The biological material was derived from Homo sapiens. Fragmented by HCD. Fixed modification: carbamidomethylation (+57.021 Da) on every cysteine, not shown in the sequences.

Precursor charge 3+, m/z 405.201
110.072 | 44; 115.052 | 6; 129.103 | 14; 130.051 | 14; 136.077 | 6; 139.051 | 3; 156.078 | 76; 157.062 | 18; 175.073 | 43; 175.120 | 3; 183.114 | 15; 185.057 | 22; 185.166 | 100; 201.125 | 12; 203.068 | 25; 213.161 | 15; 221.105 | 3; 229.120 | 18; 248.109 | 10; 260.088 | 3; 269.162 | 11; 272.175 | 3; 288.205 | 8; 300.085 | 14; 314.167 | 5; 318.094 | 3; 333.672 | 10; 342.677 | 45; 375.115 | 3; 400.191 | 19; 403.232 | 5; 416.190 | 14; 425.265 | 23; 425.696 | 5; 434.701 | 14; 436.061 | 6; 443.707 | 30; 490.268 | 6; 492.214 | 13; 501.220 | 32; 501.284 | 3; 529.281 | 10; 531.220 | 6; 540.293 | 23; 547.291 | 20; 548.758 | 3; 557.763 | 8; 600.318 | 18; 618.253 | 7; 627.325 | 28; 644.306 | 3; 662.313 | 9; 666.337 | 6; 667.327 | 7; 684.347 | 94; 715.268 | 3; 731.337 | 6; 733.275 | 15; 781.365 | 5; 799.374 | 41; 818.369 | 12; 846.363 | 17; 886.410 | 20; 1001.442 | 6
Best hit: VLDSDGSDRLH
Estimated probability: 0.99
Mods: none
Formula: C49H80N16O20
Calculated mass: 1212.5735 Da
Intensity explained: 76%
Cleavages seen: 10 of 10
Protein: BAR/IMD domain-containing adapter protein 2 (BAIAP2, Q9UQB8)
Position in protein: 434-444
Protein's organism: Homo sapiens
Peak identities:
mz,ion
156.078,y1
269.162,y2
425.265,y3
540.293,y4
627.325,y5
314.167,y5(2+)
684.347,y6
342.677,y6(2+)
799.374,y7
400.191,y7(2+)
886.410,y8
443.707,y8(2+)
1001.442,y9
501.220,y9(2+)
557.763,y10(2+)
213.161,b2
666.337,y6-18
667.327,y6-17
333.672,y6-18(2+)
781.365,y7-18
434.701,y8-18(2+)
492.214,y9-18(2+)
548.758,y10-18(2+)
185.166,a2
175.073,internal-DS-28
185.057,internal-DS-18
201.125,internal-LD-28
203.068,internal-DS
229.120,internal-LD
260.088,internal-SDG
300.085,internal-DSD-18
318.094,internal-DSD
375.115,internal-DSDG
416.190,internal-GSDR
110.072,H immonium